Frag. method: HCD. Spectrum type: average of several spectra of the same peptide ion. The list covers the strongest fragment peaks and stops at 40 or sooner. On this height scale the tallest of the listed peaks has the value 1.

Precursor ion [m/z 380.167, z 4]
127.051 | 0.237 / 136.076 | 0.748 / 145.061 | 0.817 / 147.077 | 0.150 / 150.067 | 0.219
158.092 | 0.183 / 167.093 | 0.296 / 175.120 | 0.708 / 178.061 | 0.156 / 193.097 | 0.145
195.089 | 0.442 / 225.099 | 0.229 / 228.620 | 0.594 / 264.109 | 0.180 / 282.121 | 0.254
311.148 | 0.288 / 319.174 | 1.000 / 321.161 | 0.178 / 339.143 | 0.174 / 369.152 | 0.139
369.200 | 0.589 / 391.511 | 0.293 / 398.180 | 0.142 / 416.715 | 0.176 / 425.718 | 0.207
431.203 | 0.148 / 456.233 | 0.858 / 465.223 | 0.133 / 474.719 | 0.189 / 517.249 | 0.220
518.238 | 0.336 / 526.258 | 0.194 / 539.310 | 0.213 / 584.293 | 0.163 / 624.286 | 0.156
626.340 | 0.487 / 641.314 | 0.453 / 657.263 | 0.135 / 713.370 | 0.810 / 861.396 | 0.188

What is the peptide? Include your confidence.
1. GSGSGHSSGYGQHGSR 99%

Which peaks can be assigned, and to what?
b2-H2O at 127.05, imm(Y) at 136.08, b2 at 145.06, y1-NH3 at 158.09, GH-CO internal at 167.09, y1 at 175.12, GH internal at 195.09, HS internal at 225.10, y4^2+ at 228.62, SGH-H2O internal at 264.11, SGH internal at 282.12, y3 at 319.17, y6^2+ at 321.16, GSGH internal at 339.14, SGHS internal at 369.15, y11^3+ at 391.51, y8^2+ at 431.20, y4 at 456.23, y9^2+ at 474.72, y10^2+ at 518.24, y5 at 584.29, y6-NH3 at 624.29, y6 at 641.31, b8 at 657.26, y8 at 861.40

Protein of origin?
Hornerin (HRNR, Q86YZ3), residues 248 to 263.

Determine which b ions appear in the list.
b2 and b8.

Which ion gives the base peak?
At m/z 319.174: y3, corresponding to the last 3 residues (GSR), charge 1+.

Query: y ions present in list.
y1, y3, y4, y5, y6, y8, y9, y10 and y11.